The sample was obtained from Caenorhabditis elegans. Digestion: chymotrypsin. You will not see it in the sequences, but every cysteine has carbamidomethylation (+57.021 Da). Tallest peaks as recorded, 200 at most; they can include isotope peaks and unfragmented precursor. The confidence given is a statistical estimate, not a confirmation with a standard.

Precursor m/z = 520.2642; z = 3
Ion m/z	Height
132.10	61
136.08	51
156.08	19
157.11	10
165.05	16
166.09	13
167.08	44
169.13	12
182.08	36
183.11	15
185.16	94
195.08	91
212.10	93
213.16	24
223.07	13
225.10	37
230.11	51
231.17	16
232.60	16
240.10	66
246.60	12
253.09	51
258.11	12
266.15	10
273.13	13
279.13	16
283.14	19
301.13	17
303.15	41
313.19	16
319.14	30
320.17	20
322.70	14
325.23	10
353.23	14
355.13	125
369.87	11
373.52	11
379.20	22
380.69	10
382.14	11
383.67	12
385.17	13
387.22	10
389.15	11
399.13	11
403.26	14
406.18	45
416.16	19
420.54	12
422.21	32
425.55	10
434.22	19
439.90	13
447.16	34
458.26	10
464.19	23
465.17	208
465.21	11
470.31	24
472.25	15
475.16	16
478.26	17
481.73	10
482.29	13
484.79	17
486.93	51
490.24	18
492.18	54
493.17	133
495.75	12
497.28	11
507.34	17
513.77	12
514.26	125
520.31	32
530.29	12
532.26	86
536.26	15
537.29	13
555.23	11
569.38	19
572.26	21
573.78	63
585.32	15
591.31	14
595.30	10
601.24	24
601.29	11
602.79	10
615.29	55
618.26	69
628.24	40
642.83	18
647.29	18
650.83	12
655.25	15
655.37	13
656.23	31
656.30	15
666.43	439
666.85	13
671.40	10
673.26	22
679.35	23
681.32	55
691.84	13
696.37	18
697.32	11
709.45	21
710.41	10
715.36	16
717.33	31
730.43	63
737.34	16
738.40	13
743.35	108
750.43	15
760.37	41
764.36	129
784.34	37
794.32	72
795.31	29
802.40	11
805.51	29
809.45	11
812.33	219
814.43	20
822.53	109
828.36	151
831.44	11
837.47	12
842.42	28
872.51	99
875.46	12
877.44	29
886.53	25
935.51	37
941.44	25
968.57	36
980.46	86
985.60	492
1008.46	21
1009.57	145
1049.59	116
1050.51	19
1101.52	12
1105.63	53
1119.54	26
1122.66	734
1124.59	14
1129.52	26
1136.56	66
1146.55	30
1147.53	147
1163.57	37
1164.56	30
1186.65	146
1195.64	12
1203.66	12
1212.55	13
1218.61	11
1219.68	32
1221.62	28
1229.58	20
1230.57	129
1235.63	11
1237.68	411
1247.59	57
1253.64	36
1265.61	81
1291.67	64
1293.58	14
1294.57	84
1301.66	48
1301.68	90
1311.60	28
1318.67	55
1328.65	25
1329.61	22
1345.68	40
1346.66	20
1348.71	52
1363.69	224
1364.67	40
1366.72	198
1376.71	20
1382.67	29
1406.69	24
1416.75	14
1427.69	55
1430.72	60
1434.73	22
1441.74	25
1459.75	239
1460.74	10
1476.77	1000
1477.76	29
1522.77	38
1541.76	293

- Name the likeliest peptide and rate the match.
  * QEDHYRPVRM(+15.99)VL (confident)

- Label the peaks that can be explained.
  132.10 (y1), 136.08 (immonium Y), 213.16 (y2-H2O), 230.11 (a2), 231.17 (y2), 240.10 (b2-H2O), 246.60 (b4-H2O++), 258.11 (b2), 355.13 (b3-H2O), 406.18 (b6-H2O++), 470.31 (y4-CH4SO), 492.18 (b4-H2O), 493.17 (b4-NH3), 514.26 (precursor-H2O+++), 569.38 (y5-CH4SO), 585.32 (y9-NH3++), 642.83 (y10-NH3++), 655.25 (b5-H2O), 656.23 (b5-NH3), 656.30 (b10-NH3++), 666.43 (y6-CH4SO), 673.26 (b5), 730.43 (y6), 812.33 (b6-NH3), 822.53 (y7-CH4SO), 886.53 (y7), 985.60 (y8-CH4SO), 1008.46 (b8-NH3), 1049.59 (y8), 1122.66 (y9-CH4SO), 1163.57 (b9-H2O), 1164.56 (b9-NH3), 1186.65 (y9), 1237.68 (y10-CH4SO), 1301.68 (y10), 1311.60 (b10-NH3), 1363.69 (b11-CH4SO), 1366.72 (y11-CH4SO), 1427.69 (b11), 1430.72 (y11)

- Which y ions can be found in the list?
  y1, y2, y6, y7, y8, y9, y10 and y11.